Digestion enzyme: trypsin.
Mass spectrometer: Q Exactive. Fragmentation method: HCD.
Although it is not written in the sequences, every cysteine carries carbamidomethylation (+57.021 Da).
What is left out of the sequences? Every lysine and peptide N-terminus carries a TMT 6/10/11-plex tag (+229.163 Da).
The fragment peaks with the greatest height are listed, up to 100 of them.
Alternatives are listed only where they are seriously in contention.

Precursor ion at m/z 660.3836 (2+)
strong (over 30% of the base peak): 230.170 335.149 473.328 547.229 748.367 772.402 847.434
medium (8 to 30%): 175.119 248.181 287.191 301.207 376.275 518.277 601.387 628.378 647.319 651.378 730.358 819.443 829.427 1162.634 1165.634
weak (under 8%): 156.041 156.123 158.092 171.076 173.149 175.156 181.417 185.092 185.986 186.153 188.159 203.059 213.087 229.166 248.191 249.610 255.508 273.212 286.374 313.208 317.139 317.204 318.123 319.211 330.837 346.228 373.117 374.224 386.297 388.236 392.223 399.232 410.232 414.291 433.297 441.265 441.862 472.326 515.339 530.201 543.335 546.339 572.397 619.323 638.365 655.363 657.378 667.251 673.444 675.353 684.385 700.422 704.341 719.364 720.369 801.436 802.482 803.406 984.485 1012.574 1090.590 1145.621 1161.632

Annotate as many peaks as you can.
y1 = 376.275, y2 = 473.328, y3 = 572.397, y4 = 673.444, y5 = 802.482, b1 = 287.191, b2 = 374.224, b4 = 518.277, b5 = 647.319, b6 = 748.367, b7 = 847.434, b6-H2O = 730.358, b7-H2O = 829.427, a2 = 346.228, a5 = 619.323, a6 = 720.369, a7 = 819.443, precursor-H2O^2 = 651.378, tag ion = 230.170

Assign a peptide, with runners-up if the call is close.
GSGSETVPK
Reliability: very high

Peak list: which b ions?
b1, b2, b4, b5, b6 and b7.